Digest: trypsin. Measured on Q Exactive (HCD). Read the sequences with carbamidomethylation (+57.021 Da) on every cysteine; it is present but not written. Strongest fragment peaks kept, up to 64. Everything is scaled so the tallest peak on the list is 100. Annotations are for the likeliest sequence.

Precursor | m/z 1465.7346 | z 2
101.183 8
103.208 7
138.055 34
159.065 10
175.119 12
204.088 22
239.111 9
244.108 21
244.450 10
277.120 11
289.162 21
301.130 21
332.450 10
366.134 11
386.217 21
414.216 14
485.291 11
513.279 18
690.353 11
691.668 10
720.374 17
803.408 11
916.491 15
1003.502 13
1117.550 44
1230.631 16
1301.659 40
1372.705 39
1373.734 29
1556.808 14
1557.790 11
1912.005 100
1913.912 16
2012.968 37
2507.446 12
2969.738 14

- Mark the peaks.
  y1 = 175.119; b2 = 244.108; EF internal = 277.120; y3 = 289.162; b3 = 301.130; a4 = 386.217; b4 = 414.216; a5 = 485.291; b5 = 513.279; y8 = 803.408; y9 = 916.491; y10 = 1003.502; y11 = 1117.550; y12 = 1230.631; y13 = 1301.659; y14 = 1372.705; y19 = 1912.005

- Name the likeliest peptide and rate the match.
  1. GWGIVEFETPEEALAAINSLNGTELGGR (prob. 99%)

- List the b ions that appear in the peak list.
  b2, b3, b4 and b5.

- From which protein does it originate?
  RRM domain-containing protein (D9Q98_002171, A0A9D4TVV3), residues 52 to 79.

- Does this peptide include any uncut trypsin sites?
  No missed cleavages.

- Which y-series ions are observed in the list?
  y1, y3, y8, y9, y10, y11, y12, y13, y14 and y19.